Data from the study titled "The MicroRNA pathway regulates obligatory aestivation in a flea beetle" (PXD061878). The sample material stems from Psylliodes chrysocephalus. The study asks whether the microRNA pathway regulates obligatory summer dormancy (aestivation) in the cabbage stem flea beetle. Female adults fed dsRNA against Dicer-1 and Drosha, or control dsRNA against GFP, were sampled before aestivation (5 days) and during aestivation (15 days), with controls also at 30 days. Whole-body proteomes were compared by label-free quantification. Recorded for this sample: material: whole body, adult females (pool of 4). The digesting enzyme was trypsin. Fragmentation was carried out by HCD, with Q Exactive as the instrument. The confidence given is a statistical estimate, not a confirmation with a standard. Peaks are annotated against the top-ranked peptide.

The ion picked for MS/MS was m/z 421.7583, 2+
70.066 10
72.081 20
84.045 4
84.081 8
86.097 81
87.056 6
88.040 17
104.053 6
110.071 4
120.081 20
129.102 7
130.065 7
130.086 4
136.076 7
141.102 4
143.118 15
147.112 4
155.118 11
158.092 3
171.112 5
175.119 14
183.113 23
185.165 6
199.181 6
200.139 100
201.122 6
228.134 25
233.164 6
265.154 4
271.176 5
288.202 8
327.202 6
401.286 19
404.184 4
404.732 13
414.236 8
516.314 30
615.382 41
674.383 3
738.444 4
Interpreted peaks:
y1 +R: 175.119
y2 +L: 288.202
y3 +I: 401.286
y4 +D: 516.314
y5 +V: 615.382
b2 +NL: 228.134
b3 +V: 327.202
y1-17: 158.092
y2-17: 271.176
a1: 87.056
a2: 200.139
imm(V): 72.081
imm(L/I): 86.097
imm(D): 88.040
Peptide: NLVDILR
Posterior probability: 99%
Modifications: none | Mass error: -0.1 ppm | Explained intensity: 65% | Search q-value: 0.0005 | Protein match: Sulfhydryl oxidase (PSYICH_LOCUS12, A0A9P0CI35) | Position in protein: 157-163 | Organism: Psylliodes chrysocephalus | Observed mass: 841.502 Da